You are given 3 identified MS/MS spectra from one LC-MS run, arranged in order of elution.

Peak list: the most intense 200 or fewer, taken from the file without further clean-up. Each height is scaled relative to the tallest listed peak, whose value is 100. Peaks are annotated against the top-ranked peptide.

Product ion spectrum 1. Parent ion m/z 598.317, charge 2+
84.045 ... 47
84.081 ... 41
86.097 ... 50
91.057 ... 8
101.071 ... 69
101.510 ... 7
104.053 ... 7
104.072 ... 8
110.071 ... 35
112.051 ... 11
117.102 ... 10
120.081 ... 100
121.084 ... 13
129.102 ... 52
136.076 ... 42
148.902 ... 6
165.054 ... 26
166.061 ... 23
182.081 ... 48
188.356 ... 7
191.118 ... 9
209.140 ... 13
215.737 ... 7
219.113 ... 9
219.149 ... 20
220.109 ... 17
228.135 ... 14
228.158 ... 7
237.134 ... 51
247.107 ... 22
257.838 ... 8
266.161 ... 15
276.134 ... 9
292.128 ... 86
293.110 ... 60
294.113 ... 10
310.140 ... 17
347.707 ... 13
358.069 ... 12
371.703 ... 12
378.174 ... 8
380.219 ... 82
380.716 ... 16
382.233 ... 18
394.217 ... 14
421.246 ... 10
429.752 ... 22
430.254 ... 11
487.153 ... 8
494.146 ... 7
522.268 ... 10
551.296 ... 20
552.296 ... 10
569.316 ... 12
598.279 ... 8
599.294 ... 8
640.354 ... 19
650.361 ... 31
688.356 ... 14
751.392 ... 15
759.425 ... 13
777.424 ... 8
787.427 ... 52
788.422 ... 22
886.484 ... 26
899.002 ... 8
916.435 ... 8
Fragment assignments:
182.081	y1
310.140	y2
237.134	b2
569.316	b5
640.354	b6
787.427	b7
394.217	b7^2
886.484	b8
292.128	y2-18
293.110	y2-17
209.140	a2
759.425	a7
276.134	internal GFA
84.045	Q-17 immonium
84.081	K-17 immonium
101.071	Q immonium
110.071	H immonium
120.081	F immonium
136.076	Y immonium
121.084	F immonium+i
294.113	y2-17+i
Proposed sequence: VHKGFAFVQY [0.99]

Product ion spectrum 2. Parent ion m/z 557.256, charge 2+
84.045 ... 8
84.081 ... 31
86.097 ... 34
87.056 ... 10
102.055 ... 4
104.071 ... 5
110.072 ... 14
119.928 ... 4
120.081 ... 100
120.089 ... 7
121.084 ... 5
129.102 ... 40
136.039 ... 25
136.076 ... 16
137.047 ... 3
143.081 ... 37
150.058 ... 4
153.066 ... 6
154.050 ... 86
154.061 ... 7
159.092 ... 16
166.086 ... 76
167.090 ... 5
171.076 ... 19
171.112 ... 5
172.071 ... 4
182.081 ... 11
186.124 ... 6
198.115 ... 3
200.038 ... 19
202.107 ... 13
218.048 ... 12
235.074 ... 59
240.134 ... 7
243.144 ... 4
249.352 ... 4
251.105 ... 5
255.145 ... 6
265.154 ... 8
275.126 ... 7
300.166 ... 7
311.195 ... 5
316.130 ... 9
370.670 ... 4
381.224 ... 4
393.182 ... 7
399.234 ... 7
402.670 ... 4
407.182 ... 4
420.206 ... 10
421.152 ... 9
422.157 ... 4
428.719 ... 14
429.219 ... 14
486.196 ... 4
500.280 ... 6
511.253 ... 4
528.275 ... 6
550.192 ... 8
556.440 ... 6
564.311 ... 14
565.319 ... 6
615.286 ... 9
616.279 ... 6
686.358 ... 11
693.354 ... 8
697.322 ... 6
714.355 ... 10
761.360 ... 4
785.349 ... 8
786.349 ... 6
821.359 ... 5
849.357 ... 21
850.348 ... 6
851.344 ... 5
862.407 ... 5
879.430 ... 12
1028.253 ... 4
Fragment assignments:
166.086	y1
265.154	y2
564.311	y5
693.354	y6
879.430	y7
235.074	b2
421.152	b3
550.192	b4
849.357	b7
862.407	y7-17
171.076	b2-64
486.196	b4-64
785.349	b7-64
821.359	a7
300.166	internal KGN
399.234	internal KGNV
84.045	E-18 immonium
84.081	K-17 immonium
87.056	N immonium
102.055	E immonium
120.081	F immonium
159.092	W immonium
121.084	F immonium+i
167.090	y1+i
422.157	b3+i
565.319	y5+i
786.349	b7-64+i
Proposed sequence: SM[+15.9949]WEKGNVF [0.99]

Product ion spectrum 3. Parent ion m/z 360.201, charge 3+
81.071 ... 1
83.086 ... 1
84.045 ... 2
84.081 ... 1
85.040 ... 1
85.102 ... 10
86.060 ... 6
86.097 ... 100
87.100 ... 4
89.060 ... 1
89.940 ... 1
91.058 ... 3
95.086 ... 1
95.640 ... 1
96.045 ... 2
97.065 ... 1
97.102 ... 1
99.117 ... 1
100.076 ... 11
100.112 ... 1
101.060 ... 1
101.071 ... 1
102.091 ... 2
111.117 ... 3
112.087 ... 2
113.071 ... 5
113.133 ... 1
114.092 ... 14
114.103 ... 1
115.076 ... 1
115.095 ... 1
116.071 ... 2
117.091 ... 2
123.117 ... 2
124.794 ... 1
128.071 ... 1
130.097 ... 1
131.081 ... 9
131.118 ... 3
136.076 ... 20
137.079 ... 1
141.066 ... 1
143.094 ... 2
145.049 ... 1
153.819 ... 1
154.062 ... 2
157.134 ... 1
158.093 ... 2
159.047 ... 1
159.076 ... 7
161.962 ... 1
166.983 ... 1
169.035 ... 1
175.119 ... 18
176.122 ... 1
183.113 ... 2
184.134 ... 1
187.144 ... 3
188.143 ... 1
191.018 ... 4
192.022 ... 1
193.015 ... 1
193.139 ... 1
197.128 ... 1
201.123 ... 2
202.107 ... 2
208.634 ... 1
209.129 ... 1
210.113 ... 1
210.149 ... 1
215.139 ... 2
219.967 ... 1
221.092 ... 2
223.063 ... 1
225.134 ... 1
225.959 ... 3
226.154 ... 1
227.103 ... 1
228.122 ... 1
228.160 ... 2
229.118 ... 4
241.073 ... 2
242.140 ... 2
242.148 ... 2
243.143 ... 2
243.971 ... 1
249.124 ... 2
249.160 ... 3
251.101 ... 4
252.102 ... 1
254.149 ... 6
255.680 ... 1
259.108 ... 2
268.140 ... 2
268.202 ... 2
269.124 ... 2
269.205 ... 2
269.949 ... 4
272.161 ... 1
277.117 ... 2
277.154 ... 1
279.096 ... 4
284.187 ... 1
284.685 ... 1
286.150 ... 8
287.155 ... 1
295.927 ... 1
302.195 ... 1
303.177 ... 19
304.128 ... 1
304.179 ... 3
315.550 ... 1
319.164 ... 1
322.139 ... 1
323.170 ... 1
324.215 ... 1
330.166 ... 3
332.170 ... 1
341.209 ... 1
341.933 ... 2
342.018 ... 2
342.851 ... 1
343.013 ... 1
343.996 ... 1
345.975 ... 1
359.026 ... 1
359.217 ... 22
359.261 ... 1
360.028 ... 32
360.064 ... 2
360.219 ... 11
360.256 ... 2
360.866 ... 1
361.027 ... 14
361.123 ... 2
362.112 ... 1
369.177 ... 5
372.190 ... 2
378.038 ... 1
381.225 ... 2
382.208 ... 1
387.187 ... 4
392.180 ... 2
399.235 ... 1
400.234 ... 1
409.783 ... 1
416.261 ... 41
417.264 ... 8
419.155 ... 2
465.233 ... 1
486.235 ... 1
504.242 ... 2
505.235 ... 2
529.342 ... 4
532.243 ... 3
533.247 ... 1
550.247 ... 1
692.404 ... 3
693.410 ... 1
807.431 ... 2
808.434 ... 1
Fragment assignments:
175.119	y1
303.177	y2
416.261	y3
208.634	y3^2
529.342	y4
692.404	y5
807.431	y6
159.076	b2
272.161	b3
387.187	b4
550.247	b5
158.093	y1-17
286.150	y2-17
399.235	y3-17
141.066	b2-18
254.149	b3-18
369.177	b4-18
532.243	b5-18
131.081	a2
187.144	internal TL-28
197.128	internal TL-18
201.123	internal LD-28
215.139	internal TL
229.118	internal LD
242.148	internal LQ
249.160	internal YI-28
251.101	internal DY-28
277.154	internal YI
279.096	internal DY
330.166	internal TLD
392.180	internal LDY
84.045	Q-17 immonium
86.097	L/I immonium
101.071	Q immonium
112.087	R-17 immonium
136.076	Y immonium
87.100	L/I immonium+i
137.079	Y immonium+i
176.122	y1+i
287.155	y2-17+i
304.179	y2+i
417.264	y3+i
533.247	b5-18+i
693.410	y5+i
808.434	y6+i
Proposed sequence: GTLDYILQR [0.99]

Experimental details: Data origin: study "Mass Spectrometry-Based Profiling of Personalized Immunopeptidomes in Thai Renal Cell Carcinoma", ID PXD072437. The sample was prepared from Homo sapiens. Experimental condition: material: kidney tumour tissue; clinical group: renal cell carcinoma; extract: HLA class I immunopeptides (W6/32 immunoprecipitation); fraction: 4. No protease step here; the peptides were measured undigested. Recorded on Q Exactive HF.